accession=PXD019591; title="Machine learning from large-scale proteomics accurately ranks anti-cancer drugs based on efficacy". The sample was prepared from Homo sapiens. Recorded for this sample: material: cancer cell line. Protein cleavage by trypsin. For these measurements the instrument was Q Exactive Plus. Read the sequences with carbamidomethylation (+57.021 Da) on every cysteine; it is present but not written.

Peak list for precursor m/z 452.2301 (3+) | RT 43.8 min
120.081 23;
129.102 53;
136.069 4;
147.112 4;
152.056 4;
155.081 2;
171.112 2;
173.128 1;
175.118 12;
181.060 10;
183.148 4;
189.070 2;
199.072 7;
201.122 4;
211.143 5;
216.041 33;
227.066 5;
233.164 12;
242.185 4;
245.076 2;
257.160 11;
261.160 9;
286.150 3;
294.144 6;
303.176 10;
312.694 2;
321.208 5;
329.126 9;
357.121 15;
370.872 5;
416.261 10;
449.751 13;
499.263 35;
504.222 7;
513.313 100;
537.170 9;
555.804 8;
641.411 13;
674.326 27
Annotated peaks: y4 513.313, y7²⁺ 499.263, Imm-Y(ph) 216.041, int LY[+79.9663] 357.121, y5 641.411, y1 175.118, y4²⁺ 257.160, y2 303.176, y3 416.261, int LY[+79.9663]-CO 329.126, y8²⁺ 555.804, y8³⁺ 370.872, b2-H2O 227.066, y5²⁺ 321.208, int PI 211.143, int LK 242.185, int PI-CO 183.148, y2-NH3 286.150, y5-NH3²⁺ 312.694, b2 245.076
Candidates, best first:
  EDLY[+79.9663]LKPIQR	0.99
Mods: phosphorylation on Y4
Calculated monoisotopic mass: 1353.6694 Da
Intensity explained: 59%
Cleavages seen: 7 of 9
Protein's organism: Homo sapiens
Residues whose order the peaks leave open: E1-D2, Y4-L5